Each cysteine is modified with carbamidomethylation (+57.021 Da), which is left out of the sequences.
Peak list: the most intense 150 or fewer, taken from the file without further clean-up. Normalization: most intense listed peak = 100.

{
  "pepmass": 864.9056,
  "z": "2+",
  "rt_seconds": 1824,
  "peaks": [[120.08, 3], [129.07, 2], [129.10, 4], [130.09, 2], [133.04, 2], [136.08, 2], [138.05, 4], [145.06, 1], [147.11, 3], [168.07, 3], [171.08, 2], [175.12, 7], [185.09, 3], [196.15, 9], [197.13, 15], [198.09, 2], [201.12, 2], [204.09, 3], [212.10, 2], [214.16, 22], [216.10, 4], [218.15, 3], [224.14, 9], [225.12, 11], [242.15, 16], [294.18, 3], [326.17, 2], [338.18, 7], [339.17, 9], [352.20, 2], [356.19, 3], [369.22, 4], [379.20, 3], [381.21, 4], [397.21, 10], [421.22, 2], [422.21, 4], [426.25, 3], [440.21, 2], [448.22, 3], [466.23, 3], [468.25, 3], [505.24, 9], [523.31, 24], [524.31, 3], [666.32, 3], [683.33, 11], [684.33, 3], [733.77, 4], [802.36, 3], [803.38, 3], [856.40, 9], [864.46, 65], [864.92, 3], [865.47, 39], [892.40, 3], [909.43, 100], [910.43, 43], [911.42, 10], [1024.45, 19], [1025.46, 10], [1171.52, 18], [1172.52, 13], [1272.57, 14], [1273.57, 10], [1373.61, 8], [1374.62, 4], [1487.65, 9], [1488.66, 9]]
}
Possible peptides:
1. QLNTTFDPECPGPPR (99%)
Modifications: only the fixed ones | Matched intensity: 63% | Backbone bonds with an ion: 11 of 14 | Neutral mass: 1727.797 Da | Order taken from the database: Q1-L2, P8-E9
Assignments: 120.08 (Imm-F), 133.04 (Imm-C(cam)), 175.12 (y_1), 198.09 (internal NT-H2O), 214.16 (a_2), 216.10 (internal NT), 224.14 (b_2-H2O), 225.12 (b_2-NH3), 242.15 (b_2), 338.18 (b_3-H2O), 339.17 (b_3-NH3), 352.20 (y_3-NH3), 356.19 (b_3), 369.22 (y_3), 426.25 (y_4), 440.21 (b_4-NH3), 523.31 (y_5), 683.33 (y_6), 684.33 (y_6 iso1), 802.36 (b_7-H2O), 803.38 (b_7-H2O iso1), 856.40 (prec-NH3 2+), 892.40 (y_8-NH3), 909.43 (y_8), 910.43 (y_8 iso1), 1024.45 (y_9), 1171.52 (y_10), 1172.52 (y_10 iso1), 1272.57 (y_11), 1273.57 (y_11 iso1), 1373.61 (y_12), 1374.62 (y_12 iso1), 1487.65 (y_13), 1488.66 (y_13 iso1)

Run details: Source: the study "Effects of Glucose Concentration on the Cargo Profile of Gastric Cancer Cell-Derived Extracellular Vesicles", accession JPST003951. Sampled organism(s): Mus musculus. Experimental condition: strain: GAN-KP gastric cancer cells; material: extracellular vesicles from conditioned medium. The proteins underwent trypsin digestion. The spectra were recorded on Q Exactive.